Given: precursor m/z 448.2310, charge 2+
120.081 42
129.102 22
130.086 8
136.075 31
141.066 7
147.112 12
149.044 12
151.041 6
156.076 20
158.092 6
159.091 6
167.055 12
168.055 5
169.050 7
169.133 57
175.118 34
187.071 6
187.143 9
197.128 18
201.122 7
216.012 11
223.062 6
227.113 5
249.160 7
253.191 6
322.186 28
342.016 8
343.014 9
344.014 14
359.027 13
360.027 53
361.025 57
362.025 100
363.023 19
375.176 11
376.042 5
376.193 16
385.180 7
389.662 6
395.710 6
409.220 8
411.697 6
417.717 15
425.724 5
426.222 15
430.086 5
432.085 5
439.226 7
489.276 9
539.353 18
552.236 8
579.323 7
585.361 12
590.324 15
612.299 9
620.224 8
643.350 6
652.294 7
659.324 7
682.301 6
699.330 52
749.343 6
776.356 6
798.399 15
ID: PVSWHNR (confidence 98%)
Calculated monoisotopic mass: 894.4460 Da
Intensity explained: 23%
Backbone bonds with an ion: 5 of 6
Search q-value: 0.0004
From protein: Lactadherin (Mfge8, P21956)
Taxon: Mus musculus
Residues the ladder does not order: H5-N6
Peak labels: y1-17 158.092, immonium W 159.091, a2 169.133, y1 175.118, b2 197.128, y3 426.222, prec-18^2 439.226, y4 612.299, y5-17 682.301, y5 699.330, y6 798.399

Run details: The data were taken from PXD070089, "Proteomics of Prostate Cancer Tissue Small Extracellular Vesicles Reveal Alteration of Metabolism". organism=Mus musculus. The study compares the proteome of small extracellular vesicles isolated from orthotopic prostate tumours in nude mice with those from normal prostate tissue, to find metabolic changes linked to prostate cancer. Tumours came from implanted luciferase-labelled prostate cancer cells, and tissues were harvested after four weeks. Proteins were digested with trypsin. The measurements used Q Exactive HF as the mass spectrometer and HCD for fragmentation.